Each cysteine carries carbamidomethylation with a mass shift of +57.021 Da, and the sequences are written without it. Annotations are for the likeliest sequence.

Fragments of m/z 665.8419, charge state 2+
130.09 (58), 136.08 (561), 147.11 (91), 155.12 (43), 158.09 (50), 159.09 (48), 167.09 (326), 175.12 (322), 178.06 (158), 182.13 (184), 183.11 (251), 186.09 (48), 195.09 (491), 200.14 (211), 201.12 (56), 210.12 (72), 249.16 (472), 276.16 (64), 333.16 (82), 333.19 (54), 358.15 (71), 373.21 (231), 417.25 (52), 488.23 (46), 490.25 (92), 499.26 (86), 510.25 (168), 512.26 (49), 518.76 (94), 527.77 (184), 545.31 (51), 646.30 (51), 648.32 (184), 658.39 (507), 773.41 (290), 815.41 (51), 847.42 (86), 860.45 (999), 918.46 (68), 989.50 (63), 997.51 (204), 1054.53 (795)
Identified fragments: y7 (860.45) | y9 (1054.53) | imm(Y) (136.08) | y5 (658.39) | internal-GH (195.09) | a2 (249.16) | internal-GH-CO (167.09) | y1 (175.12) | y6 (773.41) | y8 (997.51) | y9++ (527.77) | y9-H2O++ (518.76) | y8-H2O++ (490.25) | y8++ (499.26) | y3 (417.25) | y4 (545.31) | y1-NH3 (158.09)
Ranked matches: {"YIGHSDLQLER": "almost certain"}
Modifications: none; Error: +1.2 ppm; Bond coverage: 8 of 10; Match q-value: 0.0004; Taxon: Cajanus cajan

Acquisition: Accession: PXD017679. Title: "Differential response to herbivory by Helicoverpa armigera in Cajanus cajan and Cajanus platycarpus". Organism: Cajanus cajan. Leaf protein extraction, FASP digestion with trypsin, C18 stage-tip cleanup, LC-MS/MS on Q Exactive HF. Experimental condition: material: leaf. Digested with trypsin. Mass spectrometer used: Q Exactive HF.